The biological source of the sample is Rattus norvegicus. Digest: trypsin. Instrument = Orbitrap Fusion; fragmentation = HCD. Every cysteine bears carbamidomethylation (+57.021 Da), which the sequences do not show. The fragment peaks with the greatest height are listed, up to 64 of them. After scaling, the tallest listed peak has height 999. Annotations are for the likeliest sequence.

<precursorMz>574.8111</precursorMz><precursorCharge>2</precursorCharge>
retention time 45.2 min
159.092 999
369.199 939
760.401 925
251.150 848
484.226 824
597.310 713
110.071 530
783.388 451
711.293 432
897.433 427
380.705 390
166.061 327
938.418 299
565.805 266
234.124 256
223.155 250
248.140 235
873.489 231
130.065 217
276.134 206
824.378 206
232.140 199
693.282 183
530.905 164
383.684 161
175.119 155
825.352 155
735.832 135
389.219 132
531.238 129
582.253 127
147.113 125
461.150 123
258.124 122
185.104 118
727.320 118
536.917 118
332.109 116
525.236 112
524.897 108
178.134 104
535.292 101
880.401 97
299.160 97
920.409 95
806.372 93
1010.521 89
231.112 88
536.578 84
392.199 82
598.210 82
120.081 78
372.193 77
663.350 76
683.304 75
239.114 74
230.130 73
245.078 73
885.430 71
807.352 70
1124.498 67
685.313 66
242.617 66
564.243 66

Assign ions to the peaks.
immonium F (120.081) | y1+ (147.113) | a2+ (248.140) | b2-H2O+ (258.124) | b2+ (276.134) | b3-NH3+ (372.193) | y7++ (380.705) | b3+ (389.219) | y5+ (535.292) | precursor-H2O++ (565.805) | y6+ (663.350) | y7+ (760.401) | y8+ (873.489) | b8-H2O+ (885.430)

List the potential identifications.
QFLPQSAMVK
Assignment confidence: 99%
Probable co-eluting peptide: LHTDDELNWLDHGR, 3+, precursor 574.27. Ions: y1+ (175.119) | y2+ (232.140) | b2+ (251.150) | y3+ (369.199) | y4+ (484.226) | b5+ (582.253) | y5+ (597.310) | b6+ (711.293) | y6+ (783.388) | b7+ (824.378) | y7+ (897.433) | b8+ (938.418) | y8+ (1010.521) | b9+ (1124.498)